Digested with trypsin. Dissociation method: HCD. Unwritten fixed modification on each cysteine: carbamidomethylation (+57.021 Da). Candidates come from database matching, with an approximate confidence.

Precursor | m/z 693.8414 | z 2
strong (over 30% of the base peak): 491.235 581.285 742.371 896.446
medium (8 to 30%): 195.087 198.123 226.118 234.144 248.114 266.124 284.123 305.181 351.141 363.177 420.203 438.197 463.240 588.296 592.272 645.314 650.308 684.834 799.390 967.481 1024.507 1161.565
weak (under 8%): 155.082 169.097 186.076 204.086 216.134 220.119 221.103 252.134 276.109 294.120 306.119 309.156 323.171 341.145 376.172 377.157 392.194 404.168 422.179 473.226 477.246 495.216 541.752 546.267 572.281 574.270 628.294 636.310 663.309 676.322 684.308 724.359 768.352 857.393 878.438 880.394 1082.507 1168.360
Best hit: PQHGAPGPGPADASK (confidence 0.99)
Calculated monoisotopic mass: 1385.6688 Da
Cleavage: one end was not made by the enzyme
Residues the ladder does not order: P1-Q2, S14-K15
Interpreted peaks: 155.082 is int(PG), 169.097 is int(AP), 195.087 is int(HG), 198.123 is a_2+, 216.134 is y_2-H2O+, 226.118 is b_2+, 234.144 is y_2+, 252.134 is int(PGP), 266.124 is int(QH), 284.123 is int(PAD), 305.181 is y_3+, 309.156 is int(PGPG), 323.171 is int(APGP), 341.145 is int(GPAD), 363.177 is b_3+, 420.203 is b_4+, 438.197 is int(PGPAD), 463.240 is a_5+, 473.226 is b_5-H2O+, 477.246 is int(PGPGPA), 491.235 is b_5+, 541.752 is b_12++, 572.281 is y_13-H2O++, 581.285 is y_13++, 588.296 is b_6+, 628.294 is b_7-NH3+, 636.310 is y_14-H2O++, 645.314 is b_7+, 684.834 is precursor-H2O++, 724.359 is b_8-H2O+, 742.371 is b_8+, 799.390 is b_9+, 878.438 is b_10-H2O+, 896.446 is b_10+, 967.481 is b_11+, 1024.507 is y_12+, 1082.507 is b_12+, 1161.565 is y_13+